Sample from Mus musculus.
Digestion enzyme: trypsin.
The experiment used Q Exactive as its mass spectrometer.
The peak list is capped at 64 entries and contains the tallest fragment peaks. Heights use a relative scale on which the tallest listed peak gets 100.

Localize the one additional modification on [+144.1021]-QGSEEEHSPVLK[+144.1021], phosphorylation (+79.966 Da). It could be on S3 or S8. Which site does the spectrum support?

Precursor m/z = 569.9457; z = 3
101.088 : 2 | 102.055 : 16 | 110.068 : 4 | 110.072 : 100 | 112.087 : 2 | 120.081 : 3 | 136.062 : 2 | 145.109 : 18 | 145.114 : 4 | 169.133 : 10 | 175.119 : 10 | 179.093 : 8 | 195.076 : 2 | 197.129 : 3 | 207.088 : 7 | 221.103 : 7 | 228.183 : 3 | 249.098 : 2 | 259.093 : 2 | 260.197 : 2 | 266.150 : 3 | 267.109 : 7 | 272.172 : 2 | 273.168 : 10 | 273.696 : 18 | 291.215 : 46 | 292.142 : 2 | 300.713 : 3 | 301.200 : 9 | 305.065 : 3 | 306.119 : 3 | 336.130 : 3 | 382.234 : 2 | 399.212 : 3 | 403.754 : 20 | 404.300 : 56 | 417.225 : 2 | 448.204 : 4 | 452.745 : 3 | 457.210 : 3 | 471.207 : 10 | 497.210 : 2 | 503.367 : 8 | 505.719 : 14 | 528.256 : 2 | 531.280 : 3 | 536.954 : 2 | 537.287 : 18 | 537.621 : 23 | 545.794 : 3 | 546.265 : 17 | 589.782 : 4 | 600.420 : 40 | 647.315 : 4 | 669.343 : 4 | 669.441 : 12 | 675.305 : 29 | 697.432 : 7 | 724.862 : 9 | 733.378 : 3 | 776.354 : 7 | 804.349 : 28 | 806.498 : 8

The evidence from b4 at 546.265, b5 at 675.305 and b6 at 804.349 fits S8 and not S3. The modification is placed on S8, which gives [+144.1021]-QGSEEEHS[+79.9663]PVLK[+144.1021].

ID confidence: 0.99
Fragment matches: 110.072 Imm-H, 404.300 y2, 291.215 y1, 600.420 y4, 675.305 b5, 804.349 b6, 537.621 parent-98^3 iso1, 403.754 y6-98^2, 145.109 intact tag, 537.287 parent-98^3, 546.265 b4, 102.055 Imm-E, 505.719 b8-98^2, 669.441 y5-98, 471.207 b7^2, 169.133 int PV-28, 273.168 b1, 806.498 y6-98, 503.367 y3, 776.354 a6, 267.109 int EH, 647.315 a5, 669.343 y11-98^2, 399.212 b3-18, 305.065 int HS[+79.9663], 300.713 y4^2, 197.129 int PV, 452.745 y6^2, 528.256 b4-18, 249.098 int EH-18, 417.225 b3, 259.093 int EE